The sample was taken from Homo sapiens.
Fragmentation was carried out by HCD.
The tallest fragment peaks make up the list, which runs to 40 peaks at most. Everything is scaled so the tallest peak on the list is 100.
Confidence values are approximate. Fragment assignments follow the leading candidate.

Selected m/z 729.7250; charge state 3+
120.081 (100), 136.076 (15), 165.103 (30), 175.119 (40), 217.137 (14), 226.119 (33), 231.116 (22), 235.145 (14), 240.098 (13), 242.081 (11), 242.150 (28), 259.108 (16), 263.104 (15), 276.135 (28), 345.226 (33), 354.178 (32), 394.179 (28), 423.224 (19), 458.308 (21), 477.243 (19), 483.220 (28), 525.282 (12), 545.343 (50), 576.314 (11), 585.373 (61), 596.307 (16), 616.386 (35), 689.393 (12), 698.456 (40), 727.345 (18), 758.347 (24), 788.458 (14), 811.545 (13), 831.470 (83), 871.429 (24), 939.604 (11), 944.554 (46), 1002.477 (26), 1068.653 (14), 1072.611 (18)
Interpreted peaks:
- 175.12: y1 +R
- 345.23: y3 +GL
- 458.31: y4 +L
- 545.34: y5 +S
- 831.47: y8 +TNA
- 944.55: y9 +I
- 1072.61: y10 +Q
- 276.14: b2 +FQ
- 758.35: b6
- 871.43: b7 +L
- 1002.48: b8 +M
- 259.11: b2-NH3
- 226.12: internal-QP
- 242.15: internal-LQ
- 354.18: internal-QPQ
- 483.22: internal-PQQE
- 596.31: internal-PQQEL
- 727.35: internal-PQQELM
- 120.08: imm. F
Leading candidate: FQPQQELMLQITNASLGLR (very high)
Explained intensity: 61% | Source protein: Phospholipid transfer protein (PLTP, P55058) | Position in protein: 82-100 | Order not fixed by the main ion series: F1-Q2, P3-E6, T12-A14, G17-L18